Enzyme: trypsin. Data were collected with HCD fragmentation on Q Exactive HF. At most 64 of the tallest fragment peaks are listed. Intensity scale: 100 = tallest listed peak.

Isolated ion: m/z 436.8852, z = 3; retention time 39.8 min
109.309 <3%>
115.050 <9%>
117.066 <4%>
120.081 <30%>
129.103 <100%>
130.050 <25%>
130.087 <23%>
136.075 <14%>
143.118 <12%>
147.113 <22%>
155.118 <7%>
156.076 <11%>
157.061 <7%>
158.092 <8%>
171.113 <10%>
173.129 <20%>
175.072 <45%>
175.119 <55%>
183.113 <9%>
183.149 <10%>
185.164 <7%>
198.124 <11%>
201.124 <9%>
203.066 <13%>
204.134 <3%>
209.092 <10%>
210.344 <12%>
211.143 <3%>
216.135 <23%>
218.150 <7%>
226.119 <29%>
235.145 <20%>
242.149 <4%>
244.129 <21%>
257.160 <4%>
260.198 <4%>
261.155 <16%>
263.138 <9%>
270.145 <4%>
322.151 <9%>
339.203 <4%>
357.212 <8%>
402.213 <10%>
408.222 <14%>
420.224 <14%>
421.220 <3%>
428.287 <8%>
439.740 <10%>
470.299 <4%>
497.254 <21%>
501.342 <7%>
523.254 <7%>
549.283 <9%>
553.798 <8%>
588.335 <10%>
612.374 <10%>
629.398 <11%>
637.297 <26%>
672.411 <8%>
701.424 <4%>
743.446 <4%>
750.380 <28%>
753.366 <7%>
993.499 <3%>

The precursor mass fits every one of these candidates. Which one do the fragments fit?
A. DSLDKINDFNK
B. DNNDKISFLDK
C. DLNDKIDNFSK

Choice A, DSLDKINDFNK. The counts of b and y ions that match are 11 for A, 1 for B and 1 for C.

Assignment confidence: very strong
Ion assignments:
* 120.081 = Imm-F
* 129.103 = y1-H2O
* 130.087 = y1-NH3
* 147.113 = y1
* 175.072 = a2
* 203.066 = b2
* 244.129 = y2-NH3
* 261.155 = y2
* 357.212 = int(LDK)
* 408.222 = y3
* 439.740 = y7++
* 470.299 = int(LDKI)
* 497.254 = y8++
* 523.254 = y4
* 553.798 = y9++
* 637.297 = y5
* 750.380 = y6
* 993.499 = y8